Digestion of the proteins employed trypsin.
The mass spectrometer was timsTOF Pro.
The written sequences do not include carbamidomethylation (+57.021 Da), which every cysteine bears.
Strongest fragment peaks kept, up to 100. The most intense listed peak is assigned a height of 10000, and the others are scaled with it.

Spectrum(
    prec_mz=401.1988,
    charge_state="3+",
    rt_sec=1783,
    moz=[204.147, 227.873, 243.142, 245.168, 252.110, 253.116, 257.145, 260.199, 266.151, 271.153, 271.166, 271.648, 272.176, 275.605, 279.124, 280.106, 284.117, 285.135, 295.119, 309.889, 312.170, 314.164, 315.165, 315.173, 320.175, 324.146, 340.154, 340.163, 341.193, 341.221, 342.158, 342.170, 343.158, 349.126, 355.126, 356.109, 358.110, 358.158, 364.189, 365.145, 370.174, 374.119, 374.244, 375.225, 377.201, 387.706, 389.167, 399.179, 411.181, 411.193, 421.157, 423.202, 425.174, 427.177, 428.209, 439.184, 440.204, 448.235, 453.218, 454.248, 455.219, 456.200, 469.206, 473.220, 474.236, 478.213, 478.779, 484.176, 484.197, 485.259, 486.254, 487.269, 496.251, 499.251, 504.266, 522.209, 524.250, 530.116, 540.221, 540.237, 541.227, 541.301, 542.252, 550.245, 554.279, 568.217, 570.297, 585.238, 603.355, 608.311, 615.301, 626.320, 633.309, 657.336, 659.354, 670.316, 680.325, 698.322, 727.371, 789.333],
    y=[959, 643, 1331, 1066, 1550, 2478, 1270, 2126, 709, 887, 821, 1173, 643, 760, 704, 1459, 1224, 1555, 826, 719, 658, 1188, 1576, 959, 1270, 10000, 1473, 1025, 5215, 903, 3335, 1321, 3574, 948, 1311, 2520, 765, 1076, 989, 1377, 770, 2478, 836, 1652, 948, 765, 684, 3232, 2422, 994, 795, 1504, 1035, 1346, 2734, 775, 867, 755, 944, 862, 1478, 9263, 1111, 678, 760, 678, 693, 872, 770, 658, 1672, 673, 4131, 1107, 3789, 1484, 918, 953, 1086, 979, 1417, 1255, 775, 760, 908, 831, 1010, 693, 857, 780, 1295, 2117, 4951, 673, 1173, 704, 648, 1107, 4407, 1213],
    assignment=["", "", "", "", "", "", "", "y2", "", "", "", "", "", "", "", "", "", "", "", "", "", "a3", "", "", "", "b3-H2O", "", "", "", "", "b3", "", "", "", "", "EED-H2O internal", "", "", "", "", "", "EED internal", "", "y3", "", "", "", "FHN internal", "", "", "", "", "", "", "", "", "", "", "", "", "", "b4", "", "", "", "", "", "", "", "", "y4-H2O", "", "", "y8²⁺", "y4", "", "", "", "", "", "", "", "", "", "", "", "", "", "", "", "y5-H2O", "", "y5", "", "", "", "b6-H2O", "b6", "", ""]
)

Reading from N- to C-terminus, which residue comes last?
K = lysine.

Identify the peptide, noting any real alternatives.
GFHNIEEDIK
Estimated probability: 99%
Could also be: -

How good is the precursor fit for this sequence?
Against the calculated m/z of 401.1998, the error is -2.4 ppm.

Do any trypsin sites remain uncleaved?
No.

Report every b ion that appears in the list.
b3, b4 and b6.

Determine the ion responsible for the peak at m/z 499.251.
What appears at m/z 499.251 is y8²⁺, namely the last 8 residues (HNIEEDIK), charge 2+.